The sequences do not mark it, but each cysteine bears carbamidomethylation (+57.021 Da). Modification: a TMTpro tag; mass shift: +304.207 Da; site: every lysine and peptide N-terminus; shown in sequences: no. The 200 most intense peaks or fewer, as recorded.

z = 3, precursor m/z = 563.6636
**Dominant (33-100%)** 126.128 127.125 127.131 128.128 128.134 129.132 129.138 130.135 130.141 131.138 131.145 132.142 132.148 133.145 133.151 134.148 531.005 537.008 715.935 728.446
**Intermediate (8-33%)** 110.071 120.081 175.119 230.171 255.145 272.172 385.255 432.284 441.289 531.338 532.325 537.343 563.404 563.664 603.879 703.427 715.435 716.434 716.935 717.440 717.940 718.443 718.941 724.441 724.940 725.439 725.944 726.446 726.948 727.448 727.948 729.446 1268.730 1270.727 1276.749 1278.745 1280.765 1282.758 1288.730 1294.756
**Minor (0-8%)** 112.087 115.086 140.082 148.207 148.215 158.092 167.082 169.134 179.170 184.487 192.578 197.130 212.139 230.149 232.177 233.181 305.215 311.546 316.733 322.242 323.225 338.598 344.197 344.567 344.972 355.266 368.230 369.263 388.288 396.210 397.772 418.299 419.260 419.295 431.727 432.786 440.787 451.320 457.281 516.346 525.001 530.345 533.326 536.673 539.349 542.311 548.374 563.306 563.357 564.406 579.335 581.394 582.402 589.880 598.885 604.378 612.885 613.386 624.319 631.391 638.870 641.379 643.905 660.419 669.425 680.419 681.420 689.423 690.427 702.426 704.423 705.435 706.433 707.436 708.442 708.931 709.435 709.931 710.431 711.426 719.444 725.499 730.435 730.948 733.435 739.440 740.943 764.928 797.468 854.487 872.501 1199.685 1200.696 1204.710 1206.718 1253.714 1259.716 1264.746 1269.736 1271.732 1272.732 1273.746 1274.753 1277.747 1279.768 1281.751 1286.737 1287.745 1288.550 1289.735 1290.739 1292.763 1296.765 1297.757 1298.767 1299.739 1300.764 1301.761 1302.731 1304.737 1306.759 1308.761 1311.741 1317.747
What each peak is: imm R-NH3 at 112.09, imm F at 120.08, reporter ion at 126.13, reporter ion at 127.13, reporter ion at 127.13, reporter ion at 128.13, reporter ion at 128.13, reporter ion at 129.13, reporter ion at 129.14, reporter ion at 130.14, reporter ion at 130.14, reporter ion at 131.14, reporter ion at 131.15, reporter ion at 132.14, reporter ion at 132.15, reporter ion at 133.15, reporter ion at 133.15, reporter ion at 134.15, y(1)-NH3 at 158.09, y(1) at 175.12, y(2)-NH3 at 255.15, y(2) at 272.17, intact tag at 305.22, int. PVF at 344.20, y(3)-NH3 at 368.23, b(1)++ at 369.26, y(3) at 385.26, b(2)++ at 397.77, b(3)-H3PO4++ at 432.28, b(3)-H3PO4++ M+1 at 432.79, int. PVFL at 457.28, b(5)-H3PO4++ at 530.35, p-H3PO4+++ at 531.01, p-H3PO4+++ M+1 at 531.34, y(4) at 532.33, y(4) M+1 at 533.33, p+++ at 563.66, b(5)++ at 579.34, b(6)-H3PO4++ at 603.88, b(6)-H3PO4++ M+1 at 604.38, y(5) at 631.39, b(7)-H3PO4++ at 660.42, y(6) at 728.45, y(6) M+1 at 729.45, y(7)-H3PO4 at 797.47, y(8)-H3PO4 at 854.49, b(6) at 1304.74
Interpretation: KGS(ph)PVFLPR (99%)
Formula: C63[13C]14H128N15[15N]4O20P
Explained intensity: 58%
Bond coverage: 8 of 8
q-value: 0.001
Organism: Homo sapiens

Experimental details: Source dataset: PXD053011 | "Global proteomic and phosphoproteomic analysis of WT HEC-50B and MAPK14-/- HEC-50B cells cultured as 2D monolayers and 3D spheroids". The sample was prepared from Homo sapiens. Conditions of this sample: strain: HEC-50B; material: cells; time: 12 days culture; extract: phosphopeptides (Fe-NTA enrichment); mixed conditions: wild type and MAPK14 knockout, 2D monolayer and 3D spheroid; fraction: 2. Enzyme used for proteolysis: trypsin. Fragmentation: HCD; instrument: Orbitrap Exploris 480.